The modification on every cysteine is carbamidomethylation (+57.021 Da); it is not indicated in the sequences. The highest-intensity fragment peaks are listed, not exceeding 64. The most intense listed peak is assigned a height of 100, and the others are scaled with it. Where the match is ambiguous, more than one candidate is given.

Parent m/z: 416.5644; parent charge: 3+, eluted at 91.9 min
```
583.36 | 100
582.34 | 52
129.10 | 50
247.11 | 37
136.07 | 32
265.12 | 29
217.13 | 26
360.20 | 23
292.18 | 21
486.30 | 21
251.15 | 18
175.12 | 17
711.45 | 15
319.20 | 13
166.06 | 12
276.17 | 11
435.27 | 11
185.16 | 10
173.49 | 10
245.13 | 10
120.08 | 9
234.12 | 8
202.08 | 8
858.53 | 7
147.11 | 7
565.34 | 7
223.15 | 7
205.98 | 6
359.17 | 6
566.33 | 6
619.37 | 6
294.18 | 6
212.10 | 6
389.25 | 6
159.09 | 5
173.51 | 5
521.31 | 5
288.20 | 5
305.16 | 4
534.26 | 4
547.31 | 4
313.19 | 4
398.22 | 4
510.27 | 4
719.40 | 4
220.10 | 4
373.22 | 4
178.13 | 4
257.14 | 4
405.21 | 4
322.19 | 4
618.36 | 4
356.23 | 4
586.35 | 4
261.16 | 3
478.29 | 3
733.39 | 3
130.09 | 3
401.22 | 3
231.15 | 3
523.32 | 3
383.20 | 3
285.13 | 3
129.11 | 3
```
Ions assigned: y1 +R (175.12), y2 +L (288.20), y3 +T (389.25), y4 +P (486.30), y5 +P (583.36), y5 2+ (292.18), y6 +K (711.45), y6 2+ (356.23), y7 +F (858.53), y8 2+ +P (478.29), y8 3+ (319.20), y5-H2O (565.34), y5-NH3 (566.33), a2 (265.12), PFK internal (373.22), immonium F (120.08), immonium R (129.11), immonium Y (136.07)
Suggested sequence: EYPFKPPTLR 99%
Chemical formula: C60H90N14O15; Calculated mass: 1246.6710 Da; Mass error: +0.3 ppm; Matched intensity: 41%; Protein match: Ubiquitin/ISG15-conjugating enzyme E2 L6 (Ube2l6, Q9QZU9); Protein positions: 60-69; Residues whose order the peaks leave open: E1-Y2

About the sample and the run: Species of origin: Mus musculus. Proteins were proteolysed with trypsin. How were the spectra acquired? On Orbitrap Fusion Lumos, using HCD.